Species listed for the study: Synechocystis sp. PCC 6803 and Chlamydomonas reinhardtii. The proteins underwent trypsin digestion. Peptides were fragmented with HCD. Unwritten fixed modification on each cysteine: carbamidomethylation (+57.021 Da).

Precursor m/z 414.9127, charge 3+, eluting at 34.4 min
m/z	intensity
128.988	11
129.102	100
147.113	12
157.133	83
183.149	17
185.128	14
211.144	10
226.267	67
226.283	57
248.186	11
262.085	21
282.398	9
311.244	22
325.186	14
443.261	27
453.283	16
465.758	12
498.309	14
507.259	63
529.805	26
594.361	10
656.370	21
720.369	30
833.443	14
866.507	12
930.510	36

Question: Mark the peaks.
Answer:
147.11	y1
507.26	y4
720.37	y7
930.51	y9
465.76	y9²⁺
529.81	y10²⁺
185.13	b2
129.10	y1-H2O
443.26	y4-CH4SO
656.37	y7-CH4SO
866.51	y9-CH4SO
157.13	a2
325.19	internal PLGG

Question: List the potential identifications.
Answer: AIKPLGGVNM[Oxidation]VK (0.99)

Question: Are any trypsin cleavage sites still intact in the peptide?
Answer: There are none.